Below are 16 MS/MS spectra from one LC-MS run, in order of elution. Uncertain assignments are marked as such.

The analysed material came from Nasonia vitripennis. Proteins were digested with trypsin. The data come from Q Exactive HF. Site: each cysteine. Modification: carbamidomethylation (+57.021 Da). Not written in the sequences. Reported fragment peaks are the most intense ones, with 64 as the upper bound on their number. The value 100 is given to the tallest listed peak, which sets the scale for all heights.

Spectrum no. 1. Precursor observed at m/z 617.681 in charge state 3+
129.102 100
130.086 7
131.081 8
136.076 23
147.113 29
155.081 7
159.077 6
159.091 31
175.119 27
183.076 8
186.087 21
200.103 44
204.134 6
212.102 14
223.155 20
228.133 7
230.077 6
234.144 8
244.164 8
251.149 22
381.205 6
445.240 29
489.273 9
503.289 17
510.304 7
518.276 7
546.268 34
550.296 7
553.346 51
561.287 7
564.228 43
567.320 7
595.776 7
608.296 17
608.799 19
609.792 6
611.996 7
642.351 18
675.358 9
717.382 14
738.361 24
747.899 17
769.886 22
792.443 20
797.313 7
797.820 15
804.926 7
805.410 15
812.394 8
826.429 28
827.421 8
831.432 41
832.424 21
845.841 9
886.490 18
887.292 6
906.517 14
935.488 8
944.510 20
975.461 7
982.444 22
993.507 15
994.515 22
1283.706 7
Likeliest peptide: KINPNPNKINVDQSIR selected as M+1 [0.99]
Calculated monoisotopic mass: 1849.0170 Da
Share of listed intensity explained: 22%
Peak identities:
- y1 +R, 175.119
- y4 +QSI, 503.289
- y6 +VD, 717.382
- y7 +N, 831.432
- y8 +I, 944.510
- y11 +PNK, 1283.706
- y11^2, 642.351
- y13^2 +PN, 747.899
- y14^2 +N, 804.926
- b5, 567.320
- b8 +PNK, 906.517
- b9^2 +I, 510.304
- b5-NH3, 550.296
- b7-NH3^2, 381.205
- b8-NH3^2, 445.240

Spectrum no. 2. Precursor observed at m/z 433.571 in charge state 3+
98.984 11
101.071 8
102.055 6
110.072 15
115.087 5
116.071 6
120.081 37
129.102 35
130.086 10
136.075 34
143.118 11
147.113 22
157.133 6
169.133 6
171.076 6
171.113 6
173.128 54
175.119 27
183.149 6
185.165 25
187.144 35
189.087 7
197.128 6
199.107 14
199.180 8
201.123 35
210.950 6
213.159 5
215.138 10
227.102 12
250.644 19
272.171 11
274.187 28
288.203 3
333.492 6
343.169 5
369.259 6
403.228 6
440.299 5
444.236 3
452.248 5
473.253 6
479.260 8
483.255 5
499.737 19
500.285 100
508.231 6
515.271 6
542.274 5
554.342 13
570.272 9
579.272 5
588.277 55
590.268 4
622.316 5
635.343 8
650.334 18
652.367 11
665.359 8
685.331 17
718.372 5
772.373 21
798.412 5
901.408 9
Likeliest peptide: KALCDPLPEVR selected as M+1 [0.99]
Calculated monoisotopic mass: 1296.6860 Da
Share of listed intensity explained: 31%
Peak identities:
- y1 +R, 175.119
- y2 +V, 274.187
- y3 +E, 403.228
- y4 +P, 500.285
- y4^2, 250.644
- b4, 473.253
- b5 +D, 588.277
- b6 +P, 685.331
- b6^2, 343.169
- b7 +L, 798.412
- y4-NH3, 483.255
- b5-H2O, 570.272
- imm. E, 102.055

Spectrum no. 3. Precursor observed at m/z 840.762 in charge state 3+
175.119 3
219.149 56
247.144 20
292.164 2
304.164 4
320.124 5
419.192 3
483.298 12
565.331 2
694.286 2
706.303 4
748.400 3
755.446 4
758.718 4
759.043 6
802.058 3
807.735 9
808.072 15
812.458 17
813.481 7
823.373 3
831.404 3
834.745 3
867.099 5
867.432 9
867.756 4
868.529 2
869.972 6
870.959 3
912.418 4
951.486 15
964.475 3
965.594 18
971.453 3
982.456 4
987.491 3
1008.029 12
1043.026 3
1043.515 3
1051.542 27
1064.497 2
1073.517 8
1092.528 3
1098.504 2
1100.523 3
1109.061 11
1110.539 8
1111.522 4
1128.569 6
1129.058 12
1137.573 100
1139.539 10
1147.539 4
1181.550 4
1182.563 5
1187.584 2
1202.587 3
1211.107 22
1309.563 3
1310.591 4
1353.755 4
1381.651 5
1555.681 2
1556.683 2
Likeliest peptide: VFGDSLM[+31.9898]DNRPAGYPLNRPIQK [0.90]
Calculated monoisotopic mass: 2519.2591 Da
Share of listed intensity explained: 73%
Peak identities:
- y6, 755.446
- y7 +L, 868.529
- y8 +P, 965.594
- y8^2, 483.298
- y12, 1353.755
- y14^2 +NR, 812.458
- y15^2 +D, 869.972
- y16^2 +M[+31.9898], 951.486
- y17^2 +L, 1008.029
- y18^2 +S, 1051.542
- y19^2 +D, 1109.061
- y20^2 +G, 1137.573
- y20^3, 758.718
- y21^2 +F, 1211.107
- y21^3, 807.735
- b2 +VF, 247.144
- b3 +G, 304.164
- b4 +D, 419.192
- b14, 1555.681
- b21^2, 1187.584
- y18-NH3^2, 1043.026
- y20-H2O^2, 1128.569
- y20-NH3^2, 1129.058
- y21-NH3^2, 1202.587
- a2, 219.149
- precursor-H2O^3, 834.745
- int FGD, 320.124
- y21^3 M+1, 808.072
- b14 M+1, 1556.683

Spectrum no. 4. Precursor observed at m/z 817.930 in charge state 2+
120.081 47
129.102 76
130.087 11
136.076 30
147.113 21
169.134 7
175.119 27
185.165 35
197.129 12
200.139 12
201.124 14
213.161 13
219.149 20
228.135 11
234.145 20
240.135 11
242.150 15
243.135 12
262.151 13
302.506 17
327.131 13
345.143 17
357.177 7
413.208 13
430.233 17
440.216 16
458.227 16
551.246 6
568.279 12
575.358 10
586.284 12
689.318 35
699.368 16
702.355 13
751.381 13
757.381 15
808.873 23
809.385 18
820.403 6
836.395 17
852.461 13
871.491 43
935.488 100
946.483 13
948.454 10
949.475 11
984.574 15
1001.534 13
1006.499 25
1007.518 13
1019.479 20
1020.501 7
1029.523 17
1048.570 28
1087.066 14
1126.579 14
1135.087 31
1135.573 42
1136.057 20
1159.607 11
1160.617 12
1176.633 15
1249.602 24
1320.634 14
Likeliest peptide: AGTDLQLPSM[+15.9949]GTLVSK selected as M+1 [0.90]
Calculated monoisotopic mass: 1632.8393 Da
Share of listed intensity explained: 39%
Peak identities:
- y1 +K, 147.113
- y2 +S, 234.145
- y9, 935.488
- y10 +L, 1048.570
- y11 +Q, 1176.633
- b4, 345.143
- b5 +L, 458.227
- b6 +Q, 586.284
- b7 +L, 699.368
- y1-H2O, 129.102
- y1-NH3, 130.087
- y9-CH4SO, 871.491
- y10-CH4SO, 984.574
- y11-NH3, 1159.607
- b4-H2O, 327.131
- b5-H2O, 440.216
- b6-H2O, 568.279
- a5, 430.233
- int DLQ, 357.177
- y11-NH3 M+1, 1160.617

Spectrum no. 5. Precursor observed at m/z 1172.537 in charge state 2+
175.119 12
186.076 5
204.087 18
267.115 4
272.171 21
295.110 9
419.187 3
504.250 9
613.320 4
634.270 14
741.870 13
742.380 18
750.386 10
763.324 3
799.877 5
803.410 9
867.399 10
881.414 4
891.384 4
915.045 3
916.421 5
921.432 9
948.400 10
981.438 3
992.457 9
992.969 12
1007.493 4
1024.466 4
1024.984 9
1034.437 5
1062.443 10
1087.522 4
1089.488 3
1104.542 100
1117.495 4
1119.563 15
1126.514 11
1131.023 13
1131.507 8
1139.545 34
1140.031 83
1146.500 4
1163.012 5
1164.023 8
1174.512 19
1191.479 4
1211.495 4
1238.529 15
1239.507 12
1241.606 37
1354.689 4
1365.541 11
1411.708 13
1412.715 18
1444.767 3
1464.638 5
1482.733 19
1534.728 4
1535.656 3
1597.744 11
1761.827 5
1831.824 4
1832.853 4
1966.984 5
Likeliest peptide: M[+15.9949]FSEAYDAGLHPQEFVNNTR selected as M+2 [0.99]
Calculated monoisotopic mass: 2341.0433 Da
Share of listed intensity explained: 42%
Peak identities:
- y1 +R, 175.119
- y4 +NNT, 504.250
- y6 +FV, 750.386
- y8 +QE, 1007.493
- y9 +P, 1104.542
- y10 +H, 1241.606
- y11 +L, 1354.689
- y12 +G, 1411.708
- y13 +A, 1482.733
- y13^2, 741.870
- y14 +D, 1597.744
- y18^2, 1024.466
- b2 +M[+15.9949]F, 295.110
- b11, 1238.529
- y9-NH3, 1087.522
- y19-NH3^2, 1089.488
- b11-CH4SO, 1174.512
- a2, 267.115
- precursor-NH3^2, 1163.012
- y12 M+1, 1412.715

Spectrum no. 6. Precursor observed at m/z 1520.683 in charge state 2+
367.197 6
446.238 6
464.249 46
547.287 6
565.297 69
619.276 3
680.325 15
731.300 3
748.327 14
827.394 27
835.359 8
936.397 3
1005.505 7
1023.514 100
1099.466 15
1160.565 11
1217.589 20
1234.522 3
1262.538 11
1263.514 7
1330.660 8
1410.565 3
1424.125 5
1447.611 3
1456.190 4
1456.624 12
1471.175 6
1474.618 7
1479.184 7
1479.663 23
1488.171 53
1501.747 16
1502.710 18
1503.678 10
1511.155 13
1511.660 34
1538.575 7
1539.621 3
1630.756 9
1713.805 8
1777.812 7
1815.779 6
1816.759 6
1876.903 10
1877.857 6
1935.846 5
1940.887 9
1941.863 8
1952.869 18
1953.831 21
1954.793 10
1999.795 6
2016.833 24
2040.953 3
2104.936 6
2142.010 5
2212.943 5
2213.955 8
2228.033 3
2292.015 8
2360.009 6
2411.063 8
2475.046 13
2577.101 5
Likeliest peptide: KNDFNESTYYM[+15.9949]EGNLGHPVFDTPYGK selected as M+1 [0.99]
Calculated monoisotopic mass: 3038.3393 Da
Share of listed intensity explained: 73%
Peak identities:
- y3 +YGK, 367.197
- y4 +P, 464.249
- y5 +T, 565.297
- y6 +D, 680.325
- y7 +F, 827.394
- y9 +PV, 1023.514
- y10 +H, 1160.565
- y11 +G, 1217.589
- y12 +L, 1330.660
- y14 +GN, 1501.747
- y15 +E, 1630.756
- y16 +M[+15.9949], 1777.812
- y17 +Y, 1940.887
- y20 +STY, 2292.015
- b5, 619.276
- b6 +E, 748.327
- b7 +S, 835.359
- b8 +T, 936.397
- b9 +Y, 1099.466
- b10 +Y, 1262.538
- b17, 2016.833
- b19 +PV, 2212.943
- b20 +F, 2360.009
- b21 +D, 2475.046
- y4-H2O, 446.238
- y5-H2O, 547.287
- y9-H2O, 1005.505
- y20-CH4SO, 2228.033
- y25-NH3^2, 1447.611
- b6-NH3, 731.300
- b16-CH4SO, 1815.779
- b17-NH3, 1999.795
- b21-CH4SO, 2411.063
- precursor-CH4SO^2, 1488.171
- precursor-H2O^2, 1511.155
- precursor-NH3^2, 1511.660
- b19 M+1, 2213.955

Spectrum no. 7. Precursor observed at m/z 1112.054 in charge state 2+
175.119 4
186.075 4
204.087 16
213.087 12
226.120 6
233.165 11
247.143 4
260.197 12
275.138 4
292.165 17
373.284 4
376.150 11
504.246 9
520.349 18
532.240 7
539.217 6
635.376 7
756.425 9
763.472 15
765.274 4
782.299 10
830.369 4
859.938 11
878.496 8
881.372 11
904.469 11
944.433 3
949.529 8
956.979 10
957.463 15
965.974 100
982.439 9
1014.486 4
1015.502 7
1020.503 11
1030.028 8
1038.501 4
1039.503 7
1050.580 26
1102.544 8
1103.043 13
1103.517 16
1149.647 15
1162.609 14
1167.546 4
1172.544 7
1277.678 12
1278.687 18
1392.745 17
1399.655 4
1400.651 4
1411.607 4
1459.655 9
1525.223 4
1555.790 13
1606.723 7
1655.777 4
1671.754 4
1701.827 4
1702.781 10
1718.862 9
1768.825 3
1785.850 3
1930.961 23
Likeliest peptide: LFVLDGEYIVDKYENYNK selected as M+1 [0.25] / LINANPYGNGTAIFTTNGASAR [0.10]
Peak identities for the leading candidate:
- y6, 830.369
- y9 +VDK, 1172.544
- b12, 1392.745
- b13 +Y, 1555.790
- b17^2, 1038.501
- a2, 233.165
- precursor-H2O^2, 1102.544
- precursor-NH3^2, 1103.043

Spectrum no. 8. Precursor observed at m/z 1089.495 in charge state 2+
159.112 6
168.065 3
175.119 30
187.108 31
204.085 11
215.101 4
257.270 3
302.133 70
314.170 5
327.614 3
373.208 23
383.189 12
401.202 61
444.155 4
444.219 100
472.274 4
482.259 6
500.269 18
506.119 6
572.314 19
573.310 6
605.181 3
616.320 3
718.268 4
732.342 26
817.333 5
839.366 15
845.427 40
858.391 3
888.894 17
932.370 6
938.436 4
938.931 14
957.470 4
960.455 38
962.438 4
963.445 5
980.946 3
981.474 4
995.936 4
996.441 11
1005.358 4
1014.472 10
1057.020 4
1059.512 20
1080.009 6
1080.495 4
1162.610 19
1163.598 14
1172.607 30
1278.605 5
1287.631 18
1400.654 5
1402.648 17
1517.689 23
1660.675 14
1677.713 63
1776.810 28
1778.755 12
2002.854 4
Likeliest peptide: SVDVVCDDDLVDLCKPGDR selected as M+1 [0.99]
Calculated monoisotopic mass: 2175.9776 Da
Share of listed intensity explained: 81%
Peak identities:
- y1 +R, 175.119
- y4 +PGD, 444.219
- y5 +K, 572.314
- y6 +C, 732.342
- y7 +L, 845.427
- y8 +D, 960.455
- y9 +V, 1059.512
- y10 +L, 1172.607
- y11 +D, 1287.631
- y12 +D, 1402.648
- y13 +D, 1517.689
- y14 +C, 1677.713
- y14^2, 839.366
- y15^2 +V, 888.894
- y16^2 +V, 938.436
- y17^2 +D, 995.936
- b2 +SV, 187.108
- b3 +D, 302.133
- b4 +V, 401.202
- b5 +V, 500.269
- b18, 2002.854
- y14-NH3, 1660.675
- b4-H2O, 383.189
- b5-H2O, 482.259
- b15-H2O^2, 858.391
- a2, 159.112
- a4, 373.208
- a5, 472.274
- int VD, 215.101
- int VDV, 314.170
- int CDDD, 506.119
- y16^2 M+1, 938.931
- y17^2 M+1, 996.441

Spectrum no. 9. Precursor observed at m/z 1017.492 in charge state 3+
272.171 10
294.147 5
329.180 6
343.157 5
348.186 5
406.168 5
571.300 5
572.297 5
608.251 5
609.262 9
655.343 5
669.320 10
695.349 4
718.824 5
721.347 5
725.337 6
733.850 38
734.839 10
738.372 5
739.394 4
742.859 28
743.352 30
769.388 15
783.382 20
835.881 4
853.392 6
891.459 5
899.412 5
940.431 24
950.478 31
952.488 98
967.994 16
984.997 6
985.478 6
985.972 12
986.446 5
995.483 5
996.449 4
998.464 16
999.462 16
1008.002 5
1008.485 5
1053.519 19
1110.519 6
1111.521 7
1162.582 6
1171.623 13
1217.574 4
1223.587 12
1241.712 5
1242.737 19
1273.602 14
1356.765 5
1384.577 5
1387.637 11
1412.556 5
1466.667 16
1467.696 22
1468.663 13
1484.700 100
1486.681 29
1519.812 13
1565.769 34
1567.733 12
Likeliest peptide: LFEHKNPEDINEVPNGYLSDINYNSK selected as M+1 [0.99]
Calculated monoisotopic mass: 3048.4465 Da
Share of listed intensity explained: 49%
Peak identities:
- y3 +NSK, 348.186
- y6 +INY, 738.372
- y7 +D, 853.392
- y8 +S, 940.431
- y9 +L, 1053.519
- y11 +GY, 1273.602
- y12 +N, 1387.637
- y13 +P, 1484.700
- y13^2, 742.859
- y25^2, 1468.663
- b5, 655.343
- b6 +N, 769.388
- b8 +PE, 995.483
- b9 +D, 1110.519
- b10 +I, 1223.587
- b11^2 +N, 669.320
- b12 +E, 1466.667
- b12^2, 733.850
- b13 +V, 1565.769
- b13^2, 783.382
- y6-NH3, 721.347
- y13-NH3, 1467.696
- b12-NH3^2, 725.337
- int DIN, 343.157
- b9 M+1, 1111.521

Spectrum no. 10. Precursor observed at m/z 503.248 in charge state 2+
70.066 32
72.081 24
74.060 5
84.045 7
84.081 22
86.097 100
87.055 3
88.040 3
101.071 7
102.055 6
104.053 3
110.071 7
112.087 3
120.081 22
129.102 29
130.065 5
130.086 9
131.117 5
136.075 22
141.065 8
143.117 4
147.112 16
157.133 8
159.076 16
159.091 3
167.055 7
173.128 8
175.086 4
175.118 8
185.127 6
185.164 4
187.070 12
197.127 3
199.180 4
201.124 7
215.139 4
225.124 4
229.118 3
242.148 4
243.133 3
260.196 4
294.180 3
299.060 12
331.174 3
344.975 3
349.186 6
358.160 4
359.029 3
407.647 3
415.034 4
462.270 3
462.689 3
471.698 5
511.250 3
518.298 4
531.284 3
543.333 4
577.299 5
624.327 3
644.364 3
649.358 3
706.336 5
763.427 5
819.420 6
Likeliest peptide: GELEDIW[+15.9949]K [0.75]
Peak identities:
- y1 +K, 147.112
- y2 +W[+15.9949], 349.186
- y3 +I, 462.270
- y4 +D, 577.299
- y5 +E, 706.336
- y6 +L, 819.420
- b2 +GE, 187.070
- y1-H2O, 129.102
- y1-NH3, 130.086
- y2-H2O, 331.174
- a2, 159.076
- int LED, 358.160
- imm. E-H2O, 84.045
- imm. K-NH3, 84.081
- imm. L/I, 86.097
- imm. D, 88.040
- imm. E, 102.055
- imm. W, 159.091

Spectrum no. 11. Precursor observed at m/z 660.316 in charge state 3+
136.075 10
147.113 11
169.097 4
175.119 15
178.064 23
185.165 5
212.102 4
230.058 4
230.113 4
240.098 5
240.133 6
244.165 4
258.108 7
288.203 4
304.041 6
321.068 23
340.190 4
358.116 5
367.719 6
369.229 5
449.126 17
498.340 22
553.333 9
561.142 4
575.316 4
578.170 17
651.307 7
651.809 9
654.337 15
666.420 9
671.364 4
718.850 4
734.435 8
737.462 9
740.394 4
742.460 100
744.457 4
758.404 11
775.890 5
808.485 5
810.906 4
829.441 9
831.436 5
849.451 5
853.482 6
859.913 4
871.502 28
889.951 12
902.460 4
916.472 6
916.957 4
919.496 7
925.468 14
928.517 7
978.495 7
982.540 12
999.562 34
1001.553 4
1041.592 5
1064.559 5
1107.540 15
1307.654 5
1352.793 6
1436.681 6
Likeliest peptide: SGTPTPEVDEDGFCIKPK selected as M+2 [0.40]
Peak identities:
- y1 +K, 147.113
- y2 +P, 244.165
- y7, 849.451
- y11, 1307.654
- y12 +E, 1436.681
- y12^2, 718.850
- y16^2, 916.957

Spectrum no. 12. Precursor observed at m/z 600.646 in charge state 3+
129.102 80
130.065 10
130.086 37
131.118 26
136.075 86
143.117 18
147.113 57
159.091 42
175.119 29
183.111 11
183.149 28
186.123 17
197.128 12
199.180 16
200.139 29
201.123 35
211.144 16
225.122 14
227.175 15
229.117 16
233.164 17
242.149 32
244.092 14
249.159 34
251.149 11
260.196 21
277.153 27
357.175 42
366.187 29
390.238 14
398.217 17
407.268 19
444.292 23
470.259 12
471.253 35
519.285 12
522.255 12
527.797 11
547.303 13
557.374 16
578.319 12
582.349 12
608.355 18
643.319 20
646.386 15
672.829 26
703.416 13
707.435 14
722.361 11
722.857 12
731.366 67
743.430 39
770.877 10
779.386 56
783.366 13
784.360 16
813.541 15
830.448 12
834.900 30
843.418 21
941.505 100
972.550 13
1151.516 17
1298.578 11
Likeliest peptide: IQNVFNEREFDFLK selected as M+1 [0.99]
Calculated monoisotopic mass: 1797.9050 Da
Share of listed intensity explained: 28%
Peak identities:
- y1 +K, 147.113
- y2 +L, 260.196
- y3 +F, 407.268
- y10^2, 672.829
- y11^2 +V, 722.361
- y12^2 +N, 779.386
- y13^2 +Q, 843.418
- b2 +IQ, 242.149
- y1-H2O, 129.102
- y1-NH3, 130.086
- y3-NH3, 390.238
- y12-NH3^2, 770.877
- y13-NH3^2, 834.900
- b2-NH3, 225.122
- y11^2 M+1, 722.857

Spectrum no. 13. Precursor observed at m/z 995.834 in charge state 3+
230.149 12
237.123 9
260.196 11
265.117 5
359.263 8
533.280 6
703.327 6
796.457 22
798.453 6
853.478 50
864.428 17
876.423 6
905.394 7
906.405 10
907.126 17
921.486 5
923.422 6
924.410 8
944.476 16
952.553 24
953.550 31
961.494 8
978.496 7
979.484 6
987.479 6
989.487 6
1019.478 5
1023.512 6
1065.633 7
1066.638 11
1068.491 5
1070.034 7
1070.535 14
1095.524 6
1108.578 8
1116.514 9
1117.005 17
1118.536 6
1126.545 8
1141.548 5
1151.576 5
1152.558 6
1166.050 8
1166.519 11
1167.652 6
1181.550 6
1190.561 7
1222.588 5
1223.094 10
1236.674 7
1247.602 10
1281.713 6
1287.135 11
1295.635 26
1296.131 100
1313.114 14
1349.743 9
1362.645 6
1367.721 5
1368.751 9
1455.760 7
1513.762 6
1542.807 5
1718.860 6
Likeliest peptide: YTKPIETFDHGFRPEEWFEVDVLK selected as M+3 [0.85]
Calculated monoisotopic mass: 2981.4600 Da
Share of listed intensity explained: 27%
Peak identities:
- y2 +LK, 260.196
- y3 +V, 359.263
- y15^2, 944.476
- y19^2, 1190.561
- y21^2 +PI, 1295.635
- b2 +YT, 265.117
- b9, 1095.524
- y19-H2O^2, 1181.550
- a2, 237.123
- y21^2 M+1, 1296.131

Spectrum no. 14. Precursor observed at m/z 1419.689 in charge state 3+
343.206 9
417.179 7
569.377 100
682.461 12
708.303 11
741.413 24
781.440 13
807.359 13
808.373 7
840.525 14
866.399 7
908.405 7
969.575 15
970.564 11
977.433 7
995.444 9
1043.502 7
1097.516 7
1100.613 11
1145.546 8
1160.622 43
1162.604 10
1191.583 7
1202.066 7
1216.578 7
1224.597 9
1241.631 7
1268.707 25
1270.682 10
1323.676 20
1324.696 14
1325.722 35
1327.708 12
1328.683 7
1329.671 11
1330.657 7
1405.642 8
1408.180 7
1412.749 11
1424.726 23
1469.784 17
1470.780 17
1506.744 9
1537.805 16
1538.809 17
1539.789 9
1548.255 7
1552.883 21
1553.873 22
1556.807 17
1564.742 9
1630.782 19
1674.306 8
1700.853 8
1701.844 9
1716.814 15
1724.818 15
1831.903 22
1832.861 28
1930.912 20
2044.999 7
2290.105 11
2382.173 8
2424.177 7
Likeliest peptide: MGLDYQVTSPAELKGN[+0.9840]EYDVIVDCSGSGPAMESAIPLLAR selected as M+2 [0.90]
Calculated monoisotopic mass: 4254.0171 Da
Share of listed intensity explained: 53%
Peak identities:
- y5, 569.377
- y6 +I, 682.461
- y8 +SA, 840.525
- y9 +E, 969.575
- y10 +M, 1100.613
- y12 +PA, 1268.707
- y13 +G, 1325.722
- y14 +S, 1412.749
- y15 +G, 1469.784
- y16 +S, 1556.807
- y17 +C, 1716.814
- y18 +D, 1831.903
- y19 +V, 1930.912
- y31^2, 1630.782
- y32^2 +S, 1674.306
- y33^2 +T, 1724.818
- b4, 417.179
- b6 +YQ, 708.303
- b7 +V, 807.359
- b8 +T, 908.405
- b9 +S, 995.444
- b13, 1405.642
- b22, 2424.177
- y16-H2O, 1538.809
- y16-NH3, 1539.789
- y23-H2O^2, 1202.066
- b9-H2O, 977.433
- b11-H2O, 1145.546
- b20-H2O^2, 1097.516
- y15 M+1, 1470.780

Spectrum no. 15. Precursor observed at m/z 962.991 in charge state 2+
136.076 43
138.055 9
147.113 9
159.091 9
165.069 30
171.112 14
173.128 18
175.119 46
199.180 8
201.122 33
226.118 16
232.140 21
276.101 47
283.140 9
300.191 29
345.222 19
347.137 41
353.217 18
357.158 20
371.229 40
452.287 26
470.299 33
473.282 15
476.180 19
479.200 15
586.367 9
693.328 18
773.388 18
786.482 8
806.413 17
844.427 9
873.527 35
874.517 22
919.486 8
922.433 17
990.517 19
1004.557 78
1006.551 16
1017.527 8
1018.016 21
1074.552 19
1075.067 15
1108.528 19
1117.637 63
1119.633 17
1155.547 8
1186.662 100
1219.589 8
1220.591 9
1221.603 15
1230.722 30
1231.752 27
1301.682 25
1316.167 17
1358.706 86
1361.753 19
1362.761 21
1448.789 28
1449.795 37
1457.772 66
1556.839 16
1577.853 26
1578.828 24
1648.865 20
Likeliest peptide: M[+15.9949]QAESMLIMSSLLQLGR selected as M+1 [0.99]
Calculated monoisotopic mass: 1922.9628 Da
Share of listed intensity explained: 35%
Peak identities:
- y1 +R, 175.119
- y2 +G, 232.140
- y3 +L, 345.222
- y4 +Q, 473.282
- y5 +L, 586.367
- y7 +SL, 786.482
- y9 +MS, 1004.557
- y10 +I, 1117.637
- y11 +L, 1230.722
- y12 +M, 1361.753
- y13 +S, 1448.789
- y14 +E, 1577.853
- y15 +A, 1648.865
- b2 +M[+15.9949]Q, 276.101
- b3 +A, 347.137
- b4 +E, 476.180
- b3-CH4SO, 283.140
- y12 M+1, 1362.761
- y13 M+1, 1449.795

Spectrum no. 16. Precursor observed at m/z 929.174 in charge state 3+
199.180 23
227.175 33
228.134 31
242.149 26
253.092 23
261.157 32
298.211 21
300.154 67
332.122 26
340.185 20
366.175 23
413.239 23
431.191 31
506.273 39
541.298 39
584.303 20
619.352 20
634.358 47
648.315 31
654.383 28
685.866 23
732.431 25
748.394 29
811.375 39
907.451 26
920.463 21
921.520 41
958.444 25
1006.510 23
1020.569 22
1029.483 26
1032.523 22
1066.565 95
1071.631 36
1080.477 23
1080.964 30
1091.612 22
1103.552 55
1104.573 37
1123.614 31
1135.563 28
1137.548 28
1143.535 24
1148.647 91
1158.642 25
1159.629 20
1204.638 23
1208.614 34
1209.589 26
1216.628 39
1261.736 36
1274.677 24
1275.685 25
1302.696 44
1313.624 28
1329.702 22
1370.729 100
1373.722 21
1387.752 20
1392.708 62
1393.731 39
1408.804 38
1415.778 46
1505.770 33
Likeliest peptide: LGELQIPEISTVLPDSPLLNPYLNK, carrying a sodium ion in place of a proton (+21.982 Da) at an undetermined site [0.40]
Peak identities:
- y2 +NK, 261.157
- y5 +PYL, 634.358
- y6 +N, 748.394
- y9 +PLL, 1071.631
- y10 +S, 1158.642
- y12 +PD, 1370.729
- y12^2, 685.866
- y19^2, 1066.565
- b3 +LGE, 300.154
- b4 +L, 413.239
- b5 +Q, 541.298
- b6 +I, 654.383
- b12, 1302.696
- b13 +L, 1415.778